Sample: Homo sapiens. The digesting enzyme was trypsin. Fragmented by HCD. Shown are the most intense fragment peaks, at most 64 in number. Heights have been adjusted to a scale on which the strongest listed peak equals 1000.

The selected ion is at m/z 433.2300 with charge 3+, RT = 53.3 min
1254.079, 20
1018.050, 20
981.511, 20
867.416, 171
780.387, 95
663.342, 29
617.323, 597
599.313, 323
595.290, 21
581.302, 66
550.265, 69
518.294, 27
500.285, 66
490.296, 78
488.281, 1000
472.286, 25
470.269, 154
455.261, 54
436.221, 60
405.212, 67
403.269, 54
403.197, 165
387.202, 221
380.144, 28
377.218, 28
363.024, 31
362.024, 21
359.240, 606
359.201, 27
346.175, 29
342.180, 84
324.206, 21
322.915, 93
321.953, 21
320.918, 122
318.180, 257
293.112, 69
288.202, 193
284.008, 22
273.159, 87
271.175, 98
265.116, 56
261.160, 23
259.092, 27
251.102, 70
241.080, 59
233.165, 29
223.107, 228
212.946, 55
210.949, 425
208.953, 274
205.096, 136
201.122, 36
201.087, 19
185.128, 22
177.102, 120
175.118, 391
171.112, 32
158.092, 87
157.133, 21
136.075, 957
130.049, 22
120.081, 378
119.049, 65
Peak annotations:
m/z 488.28: y4
m/z 136.08: imm. Y
m/z 359.24: y3
m/z 617.32: y5
m/z 175.12: y1
m/z 120.08: imm. F
m/z 599.31: y5-H2O
m/z 318.18: b3
m/z 223.11: internal SY-CO
m/z 288.20: y2
m/z 867.42: y7
m/z 470.27: y4-H2O
m/z 205.10: internal GF
m/z 177.10: internal GF-CO
m/z 271.18: y2-NH3
m/z 780.39: y6
m/z 158.09: y1-NH3
m/z 251.10: internal SY
m/z 293.11: internal YE
m/z 405.21: internal GFLS
m/z 500.29: b5-H2O
m/z 241.08: internal EE-H2O
m/z 265.12: internal YE-CO
m/z 201.12: internal LS
m/z 171.11: b2
m/z 663.34: b6-H2O
m/z 233.17: internal FL-CO
m/z 380.14: internal SYE
m/z 518.29: b5
m/z 259.09: internal EE
m/z 261.16: internal FL
m/z 185.13: internal AL
m/z 157.13: internal AL-CO
m/z 201.09: internal EA
Proposed peptide: IGFLSYEEALR [0.99]
PTMs: none; Monoisotopic mass: 1296.6714 Da; Bonds covered: 9 of 10; Source protein: Ubiquitin carboxyl-terminal hydrolase 32 (USP32, Q8NFA0); Residues: 8-18; Protein's organism: Homo sapiens; Residues whose order the peaks leave open: I1-G2